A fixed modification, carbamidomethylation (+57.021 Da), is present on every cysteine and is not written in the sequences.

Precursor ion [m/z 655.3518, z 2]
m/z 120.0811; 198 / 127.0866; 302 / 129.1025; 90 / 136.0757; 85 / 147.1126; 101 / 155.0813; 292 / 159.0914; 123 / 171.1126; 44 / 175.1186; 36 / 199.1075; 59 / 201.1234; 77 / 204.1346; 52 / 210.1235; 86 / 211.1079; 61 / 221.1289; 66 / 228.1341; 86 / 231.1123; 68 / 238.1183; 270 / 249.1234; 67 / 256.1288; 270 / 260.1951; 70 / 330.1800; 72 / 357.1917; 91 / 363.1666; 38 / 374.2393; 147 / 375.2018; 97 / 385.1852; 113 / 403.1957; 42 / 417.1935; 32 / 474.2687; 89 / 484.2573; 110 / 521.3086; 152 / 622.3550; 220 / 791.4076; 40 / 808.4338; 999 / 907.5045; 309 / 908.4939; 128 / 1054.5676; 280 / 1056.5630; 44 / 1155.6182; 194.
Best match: GPTFVWTFNLK (confident, 99%)
Formula: C65H92N14O15
Calculated mass: 1308.6867 Da
Mass error: +1.8 ppm
Explained intensity: 85%
Organism: Drosophila melanogaster
Order taken from the database: G1-P2
Matched peaks:
| m/z | ion |
|---|---|
| 808.43 | y6 |
| 907.50 | y7 |
| 127.09 | a2 |
| 155.08 | b2 |
| 1054.57 | y8 |
| 238.12 | b3-H2O |
| 256.13 | b3 |
| 622.36 | y5 |
| 120.08 | Imm-F |
| 1155.62 | y9 |
| 521.31 | y4 |
| 374.24 | y3 |
| 159.09 | Imm-W |
| 385.19 | b4-H2O |
| 484.26 | b5-H2O |
| 147.11 | y1 |
| 375.20 | a4 |
| 129.10 | y1-H2O |
| 228.13 | a3 |
| 260.20 | y2 |
| 231.11 | internal-TF-H2O |
| 249.12 | internal-TF |
| 221.13 | internal-TF-CO |
| 199.11 | internal-PT |
| 171.11 | internal-PT-CO |
| 403.20 | b4 |
| 791.41 | y6-NH3 |
| 363.17 | internal-TFN |

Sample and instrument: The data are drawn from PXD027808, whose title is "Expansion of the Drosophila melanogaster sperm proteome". Sample from Drosophila melanogaster. Sample conditions: strain: w1118; material: sperm from seminal vesicles; time: 7 days old; medium: cornmeal medium. The protease here was trypsin. The spectra were recorded on Q Exactive.